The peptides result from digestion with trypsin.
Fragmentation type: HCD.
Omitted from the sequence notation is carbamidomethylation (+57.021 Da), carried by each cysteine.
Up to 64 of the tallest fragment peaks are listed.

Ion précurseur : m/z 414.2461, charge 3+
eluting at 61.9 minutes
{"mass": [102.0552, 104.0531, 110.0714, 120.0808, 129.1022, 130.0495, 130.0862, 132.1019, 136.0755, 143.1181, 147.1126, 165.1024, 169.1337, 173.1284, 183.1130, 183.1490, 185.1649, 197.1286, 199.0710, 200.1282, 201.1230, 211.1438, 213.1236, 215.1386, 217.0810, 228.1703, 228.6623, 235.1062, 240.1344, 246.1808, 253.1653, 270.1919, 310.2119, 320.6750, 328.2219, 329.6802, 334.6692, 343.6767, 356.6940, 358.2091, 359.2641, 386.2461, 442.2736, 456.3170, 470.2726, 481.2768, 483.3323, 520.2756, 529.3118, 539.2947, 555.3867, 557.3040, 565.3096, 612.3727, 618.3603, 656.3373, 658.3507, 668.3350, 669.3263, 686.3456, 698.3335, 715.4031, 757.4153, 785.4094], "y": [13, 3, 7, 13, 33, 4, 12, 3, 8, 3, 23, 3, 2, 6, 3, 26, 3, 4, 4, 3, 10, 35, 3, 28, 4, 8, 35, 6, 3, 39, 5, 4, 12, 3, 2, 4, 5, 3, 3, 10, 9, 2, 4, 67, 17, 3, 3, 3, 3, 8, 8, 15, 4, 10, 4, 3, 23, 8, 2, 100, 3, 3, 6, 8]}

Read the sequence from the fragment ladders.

Precursor neutral mass is 1239.716 Da (m/z 414.2461, charge state 3+).

y series read C-terminus first; origin at water plus a proton (19.018):
y1 147.1126: +128.0948 = K
y2 246.1808: +99.0682 = V
y3 359.2641: +113.0833 = L/I
y4 456.3170: +97.0529 = P
y5 555.3867: +99.0697 = V
The whole peptide (MH+) lies 685.34 above the last y ion, matching a stretch that the mass alone does not identify

The b series is read from the N-terminus and starts from a proton (1.007):
b2 270.1919: +269.1846 = possibly L/I + R (order not shown)
b4 470.2726: +200.0807 = possibly A + E (order not shown)
b5 557.3040: +87.0314 = S
b6 686.3456: +129.0416 = E
b7 785.4094: +99.0638 = V

So far the sequence reads {269.1846}{200.0807}SEVPLVK, with masses in place of the unread parts. Mass does not tell L from I, so L stands for either.

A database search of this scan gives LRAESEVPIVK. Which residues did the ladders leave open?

The gap of 269.1846 is LR, calculated 269.185.
The gap of 200.0807 is AE, calculated 200.080.
Its calculated mass is 1239.719 Da, and the precursor gives 1239.716.

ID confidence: almost certain, 99%
Interpreted peaks:
m/z 147.1126: y1
m/z 246.1808: y2
m/z 359.2641: y3
m/z 456.3170: y4
m/z 228.6623: y4^2
m/z 555.3867: y5
m/z 270.1919: b2
m/z 470.2726: b4
m/z 557.3040: b5
m/z 686.3456: b6
m/z 343.6767: b6^2
m/z 785.4094: b7
m/z 129.1022: y1-18
m/z 130.0862: y1-17
m/z 228.1703: y2-18
m/z 253.1653: b2-17
m/z 539.2947: b5-18
m/z 668.3350: b6-18
m/z 334.6692: b6-18^2
m/z 442.2736: a4
m/z 529.3118: a5
m/z 658.3507: a6
m/z 757.4153: a7
m/z 169.1337: internal-VP-28
m/z 183.1490: internal-PI-28
m/z 197.1286: internal-VP
m/z 199.0710: internal-ES-18
m/z 211.1438: internal-PI
m/z 217.0810: internal-ES
m/z 310.2119: internal-VPI
m/z 102.0552: imm(E)